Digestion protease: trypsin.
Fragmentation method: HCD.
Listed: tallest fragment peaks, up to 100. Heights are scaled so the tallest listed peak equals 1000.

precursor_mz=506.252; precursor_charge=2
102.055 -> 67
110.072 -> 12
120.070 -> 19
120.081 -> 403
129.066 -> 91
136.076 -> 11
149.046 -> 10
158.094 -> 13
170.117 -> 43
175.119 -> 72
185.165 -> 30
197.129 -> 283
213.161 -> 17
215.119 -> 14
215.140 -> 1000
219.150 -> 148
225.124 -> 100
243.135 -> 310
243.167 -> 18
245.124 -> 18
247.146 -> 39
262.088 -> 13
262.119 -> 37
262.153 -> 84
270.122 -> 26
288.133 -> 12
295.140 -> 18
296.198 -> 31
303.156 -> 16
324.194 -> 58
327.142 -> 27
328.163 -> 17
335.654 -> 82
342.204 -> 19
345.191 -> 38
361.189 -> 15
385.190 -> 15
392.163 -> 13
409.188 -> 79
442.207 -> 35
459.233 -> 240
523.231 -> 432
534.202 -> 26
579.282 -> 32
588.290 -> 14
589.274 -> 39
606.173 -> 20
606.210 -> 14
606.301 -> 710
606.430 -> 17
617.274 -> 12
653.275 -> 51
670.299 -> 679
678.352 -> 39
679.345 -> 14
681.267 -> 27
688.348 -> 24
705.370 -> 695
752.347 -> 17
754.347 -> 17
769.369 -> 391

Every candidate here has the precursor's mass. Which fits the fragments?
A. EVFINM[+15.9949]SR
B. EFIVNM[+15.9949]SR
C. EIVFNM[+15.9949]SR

Chosen: C (EIVFNM[+15.9949]SR). Matched b and y ions per candidate: 5 for A, 5 for B and 11 for C.

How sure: confident, 99%
Assignments: y1 (175.12), y2 (262.15), y3 (409.19), y4 (523.23), y4^2 (262.12), y5 (670.30), y5^2 (335.65), y6 (769.37), y6^2 (385.19), b2 (243.14), b3 (342.20), y1-17 (158.09), y2-17 (245.12), y3-64 (345.19), y3-17 (392.16), y4-64 (459.23), y5-64 (606.30), y5-17 (653.28), y5-17^2 (327.14), y6-64 (705.37), y6-17 (752.35), b2-18 (225.12), b3-18 (324.19), a1 (102.06), a2 (215.14), internal-IV-28 (185.17), internal-IV (213.16), internal-VF-28 (219.15), internal-VF (247.15), internal-NM[+15.9949] (262.09), internal-VFN (361.19), immonium F (120.08)